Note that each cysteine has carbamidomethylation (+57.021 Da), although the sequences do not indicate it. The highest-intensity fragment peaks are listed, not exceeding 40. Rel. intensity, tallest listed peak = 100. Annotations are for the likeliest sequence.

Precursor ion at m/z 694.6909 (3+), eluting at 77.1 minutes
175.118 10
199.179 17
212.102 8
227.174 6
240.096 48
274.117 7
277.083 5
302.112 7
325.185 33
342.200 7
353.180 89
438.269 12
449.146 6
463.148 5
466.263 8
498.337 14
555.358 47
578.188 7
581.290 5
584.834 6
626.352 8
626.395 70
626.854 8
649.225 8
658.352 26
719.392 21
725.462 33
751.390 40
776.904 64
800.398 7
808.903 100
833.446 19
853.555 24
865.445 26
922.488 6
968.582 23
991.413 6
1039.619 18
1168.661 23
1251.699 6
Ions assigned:
mz,ion
175.118,y1+
498.337,y4+
555.358,y5+
626.395,y6+
725.462,y7+
853.555,y8+
968.582,y9+
1039.619,y10+
1168.661,y11+
584.834,y11++
658.352,y12++
751.390,y13++
808.903,y14++
865.445,y15++
240.096,b2+
353.180,b3+
466.263,b4+
581.290,b5+
1251.699,y12-CH4SO+
626.352,y12-CH4SO++
719.392,y13-CH4SO++
776.904,y14-CH4SO++
800.398,y14-NH3++
833.446,y15-CH4SO++
212.102,a2+
325.185,a3+
438.269,a4+
199.179,int LI-CO
227.174,int LI
274.117,int DW-CO
277.083,int M[+15.9949]E
302.112,int DW
342.200,int LID
449.146,int DWM[+15.9949]
463.148,int M[+15.9949]EAD
578.188,int DWM[+15.9949]E
626.854,y12-CH4SO++ isotope
Top candidate: [-17.0265]-QQLIDWM[+15.9949]EADKVAGPLLR (99%)
PTMs: cyclisation to pyroglutamate on the N-terminus and oxidation on M7 | Intensity explained: 98% | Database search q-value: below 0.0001 | Order not shown by the fragments: Q1-Q2, P15-L17

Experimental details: Protease for the digest: trypsin. Peptides were fragmented with HCD and the spectra were recorded on Orbitrap Fusion Lumos.